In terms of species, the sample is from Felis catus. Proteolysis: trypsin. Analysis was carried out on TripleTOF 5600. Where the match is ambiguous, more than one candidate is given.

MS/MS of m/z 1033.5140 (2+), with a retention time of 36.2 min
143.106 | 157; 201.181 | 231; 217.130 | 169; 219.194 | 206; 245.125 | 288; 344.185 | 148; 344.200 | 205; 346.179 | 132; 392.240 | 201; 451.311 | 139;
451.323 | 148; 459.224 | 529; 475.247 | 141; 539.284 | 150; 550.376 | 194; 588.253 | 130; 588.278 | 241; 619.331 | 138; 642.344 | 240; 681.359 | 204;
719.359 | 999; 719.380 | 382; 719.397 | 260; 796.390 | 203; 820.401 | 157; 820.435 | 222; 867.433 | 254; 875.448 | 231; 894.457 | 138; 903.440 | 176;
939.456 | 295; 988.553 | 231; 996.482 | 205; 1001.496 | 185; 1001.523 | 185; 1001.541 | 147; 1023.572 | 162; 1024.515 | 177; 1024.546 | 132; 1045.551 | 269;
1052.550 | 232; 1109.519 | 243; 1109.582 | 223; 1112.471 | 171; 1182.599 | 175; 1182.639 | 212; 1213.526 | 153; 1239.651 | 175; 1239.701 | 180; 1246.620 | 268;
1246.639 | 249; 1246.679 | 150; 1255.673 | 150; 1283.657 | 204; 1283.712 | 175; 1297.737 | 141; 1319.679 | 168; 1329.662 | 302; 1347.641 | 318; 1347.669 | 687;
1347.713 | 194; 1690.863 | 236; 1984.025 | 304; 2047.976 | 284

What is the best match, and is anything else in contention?
[+304.2054]-SM[+15.9949]AASGNLGHTPFVDEL
Confidence: 0.99
Close rivals: none

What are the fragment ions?
344.20	internal-PFV
346.18	internal-TPF
392.24	b1
459.22	internal-PFVD
475.25	y4
539.28	b2
681.36	b4
719.36	y6
796.39	b13^2+
820.40	y7
903.44	b15^2+
939.46	b7
996.48	y9-18
1001.52	precursor-64^2+
1024.52	precursor-18^2+
1024.55	a8
1052.55	b8
1109.58	y10-18
1246.62	b10
1319.68	a11
1329.66	b11-18
1347.67	b11
1690.86	b14

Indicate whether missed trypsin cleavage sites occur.
The peptide contains none.

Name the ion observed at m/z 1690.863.
The peak at m/z 1690.863 comes from b14, that is, the first 14 residues (SMAASGNLGHTPFV), charge 1+.

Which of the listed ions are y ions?
y4, y6 and y7.

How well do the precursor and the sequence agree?
Theoretical m/z = 1033.5119, thus error = +2.0 ppm.